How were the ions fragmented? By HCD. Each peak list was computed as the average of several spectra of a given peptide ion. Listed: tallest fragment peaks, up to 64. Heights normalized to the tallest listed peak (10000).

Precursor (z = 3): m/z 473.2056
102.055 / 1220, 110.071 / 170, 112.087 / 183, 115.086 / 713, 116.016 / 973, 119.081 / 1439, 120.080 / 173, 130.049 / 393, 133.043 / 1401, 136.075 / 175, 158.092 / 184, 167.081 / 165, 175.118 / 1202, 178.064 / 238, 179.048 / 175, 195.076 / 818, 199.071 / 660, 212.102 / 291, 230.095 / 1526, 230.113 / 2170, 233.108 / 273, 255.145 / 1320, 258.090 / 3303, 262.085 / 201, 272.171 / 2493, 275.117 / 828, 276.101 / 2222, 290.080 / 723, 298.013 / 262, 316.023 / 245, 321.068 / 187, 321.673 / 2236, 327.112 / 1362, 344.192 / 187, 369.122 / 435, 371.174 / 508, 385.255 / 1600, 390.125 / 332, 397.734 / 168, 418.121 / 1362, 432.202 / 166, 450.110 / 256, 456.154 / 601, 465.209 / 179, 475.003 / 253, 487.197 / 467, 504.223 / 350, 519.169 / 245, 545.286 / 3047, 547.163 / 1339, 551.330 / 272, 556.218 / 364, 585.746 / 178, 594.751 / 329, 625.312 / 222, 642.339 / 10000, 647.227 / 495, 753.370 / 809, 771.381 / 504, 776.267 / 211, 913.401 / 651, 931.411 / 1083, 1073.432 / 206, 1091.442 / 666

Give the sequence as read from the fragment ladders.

The precursor ion (m/z 473.2056, charge 3+) has a neutral mass of 1416.595 Da.

Start at 19.018 (water plus a proton) and follow the y series from the C-terminus:
y1 175.118: +156.100 = R
y2 272.171: +97.053 = P
y3 385.255: +113.084 = L/I
y? 545.286: +160.031 = a gap (could be C + G, in either order)
y? 642.339: +97.053 = P
y? 771.381: +129.042 = E
y? 931.411: +160.030 = a gap (could be C + G, in either order)
y? 1091.442: +160.031 = a gap (could be C + G, in either order)
Delta (MH+ - last y): 326.16 = an open gap

For the b series, read from the N-terminus and start from a proton (1.007):
b2 230.113: +229.106 = a gap (could be Q + T, in either order)
b4 487.197: +257.084 = a gap (could be E + Q, in either order)
b? 647.227: +160.030 = a gap (could be C + G, in either order)
b? 776.267: +129.040 = E

b 230.113 plus y 1091.442 differs from the neutral mass plus two protons by 97.05 = P

Sequence with mass gaps: (229.106 Da)P(160.031 Da)(160.030 Da)EP(160.031 Da)LPR. Any L could be I.

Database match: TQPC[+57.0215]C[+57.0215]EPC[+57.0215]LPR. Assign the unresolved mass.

229.106: TQ, 229.106 by calculation
160.031: C[+57.0215], 160.031 by calculation
160.030: C[+57.0215], 160.031 by calculation
160.031: C[+57.0215], 160.031 by calculation
Whole peptide: calculated 1416.595 Da, measured 1416.595.

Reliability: 99%
Peak assignments:
642.339 → y5
258.090 → internal PC[+57.0215]
545.286 → y4
272.171 → y2
321.673 → y5++
230.113 → b2
385.255 → y3
230.095 → internal PC[+57.0215]-CO
133.043 → imm C(cam)
418.121 → internal PC[+57.0215]C[+57.0215]
547.163 → internal PC[+57.0215]C[+57.0215]E
255.145 → y2-NH3
102.055 → imm E
175.118 → y1
931.411 → y7
753.370 → y6-H2O
290.080 → internal C[+57.0215]E
1091.442 → y8
913.401 → y7-H2O
371.174 → internal PC[+57.0215]L
771.381 → y6
647.227 → b5
487.197 → b4
594.751 → y9++
212.102 → b2-H2O
450.110 → internal C[+57.0215]C[+57.0215]E
625.312 → y5-NH3
776.267 → b6
1073.432 → y8-H2O
262.085 → internal C[+57.0215]E-CO
321.068 → internal C[+57.0215]C[+57.0215]
158.092 → y1-NH3
112.087 → imm R-NH3
585.746 → y9-H2O++